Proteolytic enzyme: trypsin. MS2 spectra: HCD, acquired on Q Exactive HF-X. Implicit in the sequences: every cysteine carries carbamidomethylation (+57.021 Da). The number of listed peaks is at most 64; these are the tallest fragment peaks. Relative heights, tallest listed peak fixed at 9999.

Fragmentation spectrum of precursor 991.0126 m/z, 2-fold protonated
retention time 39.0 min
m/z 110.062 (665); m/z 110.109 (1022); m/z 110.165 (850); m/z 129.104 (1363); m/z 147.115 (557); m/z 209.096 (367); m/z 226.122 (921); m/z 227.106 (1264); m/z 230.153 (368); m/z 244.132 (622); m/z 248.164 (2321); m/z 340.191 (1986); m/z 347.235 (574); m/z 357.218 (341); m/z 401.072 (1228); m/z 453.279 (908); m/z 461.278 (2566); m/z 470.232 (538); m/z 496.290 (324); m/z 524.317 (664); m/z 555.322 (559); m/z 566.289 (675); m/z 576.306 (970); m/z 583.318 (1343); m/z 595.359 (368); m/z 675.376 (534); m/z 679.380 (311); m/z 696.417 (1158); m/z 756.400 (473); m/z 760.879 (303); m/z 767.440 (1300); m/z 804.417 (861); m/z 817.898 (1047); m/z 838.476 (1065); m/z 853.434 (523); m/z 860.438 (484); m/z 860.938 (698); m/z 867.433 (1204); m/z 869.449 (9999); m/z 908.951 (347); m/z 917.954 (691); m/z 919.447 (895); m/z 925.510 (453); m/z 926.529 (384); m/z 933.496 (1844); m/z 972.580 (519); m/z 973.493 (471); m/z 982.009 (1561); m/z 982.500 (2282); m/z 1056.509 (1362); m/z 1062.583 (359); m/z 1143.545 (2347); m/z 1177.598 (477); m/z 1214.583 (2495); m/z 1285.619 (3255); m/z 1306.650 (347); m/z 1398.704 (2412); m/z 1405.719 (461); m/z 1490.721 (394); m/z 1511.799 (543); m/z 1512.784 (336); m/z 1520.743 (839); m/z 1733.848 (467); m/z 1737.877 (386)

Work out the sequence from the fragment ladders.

Precursor (2+) at m/z 991.0126: neutral mass 1980.011 Da.

Here is the y series, read from the C-terminus and starting from water plus a proton (19.018):
y1 147.115: +128.097 = K
y2 248.164: +101.049 = T
y3 347.235: +99.071 = V
y4 461.278: +114.043 = N
y5 576.306: +115.028 = D
y6 675.376: +99.070 = V
y7 804.417: +129.041 = E
y8 919.447: +115.030 = D
y9 1056.509: +137.062 = H
y10 1143.545: +87.036 = S
y11 1214.583: +71.038 = A
y12 1285.619: +71.036 = A
y13 1398.704: +113.085 = L/I
y14 1511.799: +113.095 = L/I
y16 1737.877: +226.078 = a gap that may be E + P (this step gives no order)
Difference between MH+ and the last y ion: 243.14 = a gap that may be D + K, or R + S (this step gives no order)

The b ions, taken from the N-terminus, build up from a proton (1.007):
b2 244.132: +243.125 = a gap that may be D + K, or R + S (this step gives no order)
b4 470.232: +226.100 = a gap that may be E + P (this step gives no order)
b5 583.318: +113.086 = L/I
b7 767.440: +184.122 = a gap that may be A + L/I (this step gives no order)
b8 838.476: +71.036 = A
b9 925.510: +87.034 = S
b10 1062.583: +137.073 = H
b11 1177.598: +115.015 = D
b12 1306.650: +129.052 = E
b13 1405.719: +99.069 = V
b14 1520.743: +115.024 = D
b16 1733.848: +213.105 = a gap that may be G + R, or N + V (this step gives no order)
End of the b ladder to MH+ - H2O: 229.16 = a gap that may be K + T (this step gives no order)

Combined: <gap 243.125><gap 226.100>LLAASHDEVDNVTK. These steps give only the mass of each gap. Each L may be isoleucine.

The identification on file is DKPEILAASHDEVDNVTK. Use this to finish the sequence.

Gap 243.125 -> DK (243.122)
Gap 226.100 -> PE (226.095)
Calculated mass 1979.980 Da; observed 1980.011 Da.

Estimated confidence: near certain, 99%
Labelled peaks:
147.12  y1
248.16  y2
347.24  y3
461.28  y4
576.31  y5
675.38  y6
804.42  y7
919.45  y8
1056.51  y9
1143.55  y10
1214.58  y11
1285.62  y12
1398.70  y13
1511.80  y14
756.40  y14++
1737.88  y16
869.45  y16++
933.50  y17++
244.13  b2
470.23  b4
583.32  b5
767.44  b7
838.48  b8
925.51  b9
1062.58  b10
1177.60  b11
1306.65  b12
1405.72  b13
1520.74  b14
760.88  b14++
817.90  b15++
1733.85  b16
867.43  b16++
917.95  b17++
129.10  y1-H2O
230.15  y2-H2O
860.44  y16-H2O++
860.94  y16-NH3++
226.12  b2-H2O
227.11  b2-NH3
566.29  b5-NH3
679.38  b6-NH3
908.95  b17-H2O++
555.32  a5
982.01  precursor-H2O++
982.50  precursor-NH3++
340.19  int PEI
453.28  int PEIL
524.32  int PEILA